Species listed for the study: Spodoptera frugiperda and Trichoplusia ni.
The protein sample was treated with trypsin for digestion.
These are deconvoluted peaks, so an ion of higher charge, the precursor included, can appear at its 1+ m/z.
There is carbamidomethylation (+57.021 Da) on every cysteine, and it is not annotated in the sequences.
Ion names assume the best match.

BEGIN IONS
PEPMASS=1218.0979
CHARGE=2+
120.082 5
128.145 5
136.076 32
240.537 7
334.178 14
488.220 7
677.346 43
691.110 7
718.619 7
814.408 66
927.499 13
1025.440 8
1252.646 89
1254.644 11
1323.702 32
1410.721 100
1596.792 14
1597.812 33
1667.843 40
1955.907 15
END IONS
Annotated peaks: y7 677.346, y8 +H 814.408, y9 +I 927.499, y12 +PEV 1252.646, y13 +A 1323.702, y14 +S 1410.721, y15 +W 1596.792, y16 +A 1667.843, b3 +AVY 334.178, Imm-F 120.082, Imm-Y 136.076
Assignment: AVYFGTEAWSAPEVIHGGEISSK
Estimated probability: 90%
Other possibilities: none
Modified residues: none
Calculated mass: 2434.1805 Da
From protein: Lymphokine-activated killer T-cell-originated protein kinase (LOC113508814, A0A7E5X5J1)
Residues: 195-217
Protein's organism: Trichoplusia ni
Measured neutral mass: 2434.181 Da
Order taken from the database: A1-Y3, F4-E7, P12-V14, G17-K23